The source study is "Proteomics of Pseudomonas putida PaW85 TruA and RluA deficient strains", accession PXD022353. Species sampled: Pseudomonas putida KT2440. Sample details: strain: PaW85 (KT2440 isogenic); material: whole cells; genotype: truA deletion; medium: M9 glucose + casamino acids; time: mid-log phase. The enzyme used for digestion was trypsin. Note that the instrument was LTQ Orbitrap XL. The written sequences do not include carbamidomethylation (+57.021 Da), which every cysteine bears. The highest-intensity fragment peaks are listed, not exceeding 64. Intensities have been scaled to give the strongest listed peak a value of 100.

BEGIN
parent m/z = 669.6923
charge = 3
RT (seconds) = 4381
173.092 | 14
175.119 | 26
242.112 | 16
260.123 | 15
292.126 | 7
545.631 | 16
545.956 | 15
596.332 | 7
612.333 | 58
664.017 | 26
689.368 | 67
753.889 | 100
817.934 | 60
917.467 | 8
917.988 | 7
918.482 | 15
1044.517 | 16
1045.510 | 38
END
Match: TASLKEGEKPVFYRPER (0.90)
Chemical formula: C90H143N25O27 | Cleavages seen: 7 of 16 | From protein: Bifunctional chorismate mutase/prephenate dehydratase (pheA, Q88M06) | Position in protein: 42-58 | Neutral mass: 2006.055 Da | Residues whose order the peaks leave open: T1-A2, G7-E8, K9-E16
Marked peaks: 753.889: y12^2+, 689.368: y11^2+, 817.934: y13^2+, 612.333: b6-H2O, 664.017: precursor-NH3^3+, 175.119: y1, 242.112: b3-H2O, 260.123: b3, 918.482: y15^2+ isotope, 173.092: b2, 596.332: y9^2+, 917.988: y15^2+